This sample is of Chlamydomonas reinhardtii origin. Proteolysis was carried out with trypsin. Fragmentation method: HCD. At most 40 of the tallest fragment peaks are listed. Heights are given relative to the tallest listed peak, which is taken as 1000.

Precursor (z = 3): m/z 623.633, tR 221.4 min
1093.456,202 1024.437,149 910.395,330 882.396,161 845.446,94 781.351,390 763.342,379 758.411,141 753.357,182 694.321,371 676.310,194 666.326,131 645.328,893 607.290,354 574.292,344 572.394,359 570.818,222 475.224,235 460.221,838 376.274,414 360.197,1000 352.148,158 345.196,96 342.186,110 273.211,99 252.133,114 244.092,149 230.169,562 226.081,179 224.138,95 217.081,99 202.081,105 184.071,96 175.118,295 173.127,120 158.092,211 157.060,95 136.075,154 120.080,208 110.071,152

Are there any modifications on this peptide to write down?
Yes, this peptide carries a TMT 6/10/11-plex tag on the N-terminus.

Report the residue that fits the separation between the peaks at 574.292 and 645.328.
The gap comes to 71.036. The residue that fits is alanine (A), residue mass 71.037.

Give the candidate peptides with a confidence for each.
(tmt)-DDFSSENSIAVDQGR
Probability: 0.99

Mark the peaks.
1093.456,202[b8-H2O] 1024.437,149[b7] 910.395,330[b6] 882.396,161[a6] 845.446,94[y8] 781.351,390[b5] 763.342,379[b5-H2O] 758.411,141[y7] 753.357,182[a5] 694.321,371[b4] 676.310,194[b4-H2O] 666.326,131[a4] 645.328,893[y6] 607.290,354[b3] 574.292,344[y5] 572.394,359[n/a] 570.818,222[n/a] 475.224,235[y4] 460.221,838[b2] 376.274,414[n/a] 360.197,1000[y3] 352.148,158[n/a] 345.196,96[b1] 342.186,110[y3-H2O] 273.211,99[n/a] 252.133,114[n/a] 244.092,149[EN internal] 230.169,562[tag ion] 226.081,179[EN-H2O internal] 224.138,95[n/a] 217.081,99[SE internal] 202.081,105[NS internal] 184.071,96[NS-H2O internal] 175.118,295[y1] 173.127,120[n/a] 158.092,211[y1-NH3] 157.060,95[n/a] 136.075,154[n/a] 120.080,208[imm F] 110.071,152[n/a]

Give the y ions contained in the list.
y1, y3, y4, y5, y6, y7 and y8.

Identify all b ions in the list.
b1, b2, b3, b4, b5, b6 and b7.

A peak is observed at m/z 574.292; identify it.
Ion y5 is the peak at m/z 574.292: the last 5 residues (VDQGR), charge 1+.

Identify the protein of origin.
Dynein axonemal heavy chain 7 (CHLRE_02g141606v5, A0A2K3E486), residues 3096 to 3110; the same sequence is also encoded elsewhere (other genes: 1).